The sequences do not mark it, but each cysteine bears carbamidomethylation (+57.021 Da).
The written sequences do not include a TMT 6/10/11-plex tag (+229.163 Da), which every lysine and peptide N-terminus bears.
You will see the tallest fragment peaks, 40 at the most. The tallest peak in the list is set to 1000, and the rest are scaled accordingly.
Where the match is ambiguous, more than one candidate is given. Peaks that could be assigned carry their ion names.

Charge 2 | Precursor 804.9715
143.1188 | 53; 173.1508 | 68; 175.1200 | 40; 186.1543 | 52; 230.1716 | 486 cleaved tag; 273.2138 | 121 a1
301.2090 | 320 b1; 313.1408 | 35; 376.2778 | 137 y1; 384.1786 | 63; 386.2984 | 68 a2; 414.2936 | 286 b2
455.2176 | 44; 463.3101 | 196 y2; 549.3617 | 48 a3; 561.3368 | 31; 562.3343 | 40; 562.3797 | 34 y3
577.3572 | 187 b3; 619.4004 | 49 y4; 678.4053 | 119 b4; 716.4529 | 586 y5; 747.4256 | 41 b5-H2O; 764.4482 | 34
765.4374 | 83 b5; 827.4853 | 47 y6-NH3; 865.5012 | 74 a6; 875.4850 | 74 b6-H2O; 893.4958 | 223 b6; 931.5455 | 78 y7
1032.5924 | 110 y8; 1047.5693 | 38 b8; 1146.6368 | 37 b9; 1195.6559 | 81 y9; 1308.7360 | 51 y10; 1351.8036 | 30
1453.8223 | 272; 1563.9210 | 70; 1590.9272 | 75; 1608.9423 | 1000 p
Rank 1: ALYTSQPGVSK (prob. 0.99)
Modifications: only the fixed ones; Theoretical neutral mass: 1607.9289 Da; Error: -0.3 ppm; Bond coverage: 10 of 10

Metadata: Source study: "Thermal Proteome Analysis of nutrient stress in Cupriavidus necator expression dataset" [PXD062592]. Biological source: Cupriavidus necator H16. Sample details: strain: H16; material: cells. enzyme=trypsin. The peptides were measured on Q Exactive. Charge deconvolution was applied to those fragments whose charge was readable.